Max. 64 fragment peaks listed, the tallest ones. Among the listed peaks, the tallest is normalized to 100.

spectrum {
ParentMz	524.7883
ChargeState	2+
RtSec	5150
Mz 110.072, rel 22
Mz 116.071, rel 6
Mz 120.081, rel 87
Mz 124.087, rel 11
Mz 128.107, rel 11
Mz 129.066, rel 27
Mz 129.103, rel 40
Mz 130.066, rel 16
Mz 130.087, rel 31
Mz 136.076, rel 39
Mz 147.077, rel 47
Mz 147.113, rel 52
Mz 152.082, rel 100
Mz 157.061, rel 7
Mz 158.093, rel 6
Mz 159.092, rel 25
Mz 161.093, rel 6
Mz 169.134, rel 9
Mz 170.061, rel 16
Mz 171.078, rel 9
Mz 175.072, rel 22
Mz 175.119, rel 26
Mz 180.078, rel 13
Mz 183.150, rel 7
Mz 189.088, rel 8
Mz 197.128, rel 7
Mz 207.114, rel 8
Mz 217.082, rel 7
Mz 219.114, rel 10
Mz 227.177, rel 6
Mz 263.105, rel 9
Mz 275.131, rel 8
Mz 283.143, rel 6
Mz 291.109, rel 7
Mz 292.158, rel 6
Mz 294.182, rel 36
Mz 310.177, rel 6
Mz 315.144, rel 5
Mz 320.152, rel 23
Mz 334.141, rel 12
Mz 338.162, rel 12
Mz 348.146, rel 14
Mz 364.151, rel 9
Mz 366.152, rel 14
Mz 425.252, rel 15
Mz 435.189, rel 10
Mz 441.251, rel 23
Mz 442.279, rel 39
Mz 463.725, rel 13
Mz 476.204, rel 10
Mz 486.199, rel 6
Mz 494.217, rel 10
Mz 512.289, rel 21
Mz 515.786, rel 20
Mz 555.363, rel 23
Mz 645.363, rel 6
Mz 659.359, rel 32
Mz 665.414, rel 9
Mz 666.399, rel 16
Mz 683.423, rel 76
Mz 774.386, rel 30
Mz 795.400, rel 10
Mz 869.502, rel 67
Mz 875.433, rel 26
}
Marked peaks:
175.12 y1 +R
442.28 y4 +PLG
555.36 y5 +I
683.42 y6 +Q
869.50 y7 +W
180.08 b1 +[Acetyl]-H
494.22 b3 +WQ
158.09 y1-NH3
425.25 y4-NH3
666.40 y6-NH3
348.15 b2-H2O
476.20 b3-H2O
152.08 a1
338.16 a2
515.79 precursor-H2O 2+
110.07 Imm-H
159.09 Imm-W
Peptide: [Acetyl]-HWQIPLGR, 0.85
Monoisotopic mass: 1047.5614 Da; Mass error: +0.6 ppm; Share of listed intensity explained: 38%; Bond coverage: 5 of 7; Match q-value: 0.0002; Order not fixed by the main ion series: P5-G7

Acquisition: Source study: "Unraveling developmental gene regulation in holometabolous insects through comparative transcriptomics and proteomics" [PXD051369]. Sample origin: Bombyx mori. The digestion used trypsin. The instrument was Orbitrap Exploris 480, and the fragmentation method was HCD.